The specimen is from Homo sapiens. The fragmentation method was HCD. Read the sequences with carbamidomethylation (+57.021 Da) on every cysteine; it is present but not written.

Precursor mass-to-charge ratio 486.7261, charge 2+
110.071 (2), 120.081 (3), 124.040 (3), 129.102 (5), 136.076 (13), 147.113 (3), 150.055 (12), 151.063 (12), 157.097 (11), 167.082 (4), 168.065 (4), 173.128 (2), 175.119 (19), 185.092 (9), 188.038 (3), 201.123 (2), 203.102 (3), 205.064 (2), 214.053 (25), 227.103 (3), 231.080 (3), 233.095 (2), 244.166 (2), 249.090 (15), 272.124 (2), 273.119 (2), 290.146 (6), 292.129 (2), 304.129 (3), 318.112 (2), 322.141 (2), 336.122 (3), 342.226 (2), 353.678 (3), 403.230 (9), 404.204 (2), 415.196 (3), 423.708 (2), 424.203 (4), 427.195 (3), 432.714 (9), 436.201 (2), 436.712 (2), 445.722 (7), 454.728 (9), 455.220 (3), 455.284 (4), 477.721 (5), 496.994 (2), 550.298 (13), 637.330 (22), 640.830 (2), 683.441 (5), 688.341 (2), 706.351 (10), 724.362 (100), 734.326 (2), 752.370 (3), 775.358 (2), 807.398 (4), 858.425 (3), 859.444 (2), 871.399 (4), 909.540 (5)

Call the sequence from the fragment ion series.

Neutral mass 971.438 Da (precursor m/z 486.7261, 2+).

y ions read from the C-terminal end; the starting point is water plus a proton (19.018):
y1 175.119: +156.101 = R
y2 290.146: +115.027 = D
y3 403.230: +113.084 = L/I
y4 550.298: +147.068 = F
y5 637.330: +87.032 = S
y6 724.362: +87.032 = S
y7 871.399: +147.037 = M(+15.99)
The gap from the last y ion to the whole peptide (MH+) is 101.05, which corresponds to T

b series, N-terminal end first, starting from the mass of a proton (1.007):
b2 249.090: +248.083 = a gap, perhaps M(+15.99) + T
b3 336.122: +87.032 = S

The match is the peptide TM[+15.9949]SSFLDR. Its calculated mass is 971.438 Da. The masses do not tell L from I, so that choice is not read from the ladders.

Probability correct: 0.99
Fragment matches: {"imm F": 120.081, "y1": 175.119, "b2-CH4SO": 185.092, "b2-H2O": 231.080, "b2": 249.090, "b3-CH4SO": 272.124, "y2-NH3": 273.119, "y2": 290.146, "internal SSF-H2O": 304.129, "b3-H2O": 318.112, "internal SSF": 322.141, "b3": 336.122, "y6-H2O++": 353.678, "y3": 403.230, "y7-CH4SO++": 404.204, "y7-H2O++": 427.195, "y7++": 436.201, "precursor-CH4SO++": 454.728, "precursor-H2O++": 477.721, "y4": 550.298, "y5": 637.330, "y6-H2O": 706.351, "y6": 724.362, "y7-CH4SO": 807.398, "y7": 871.399}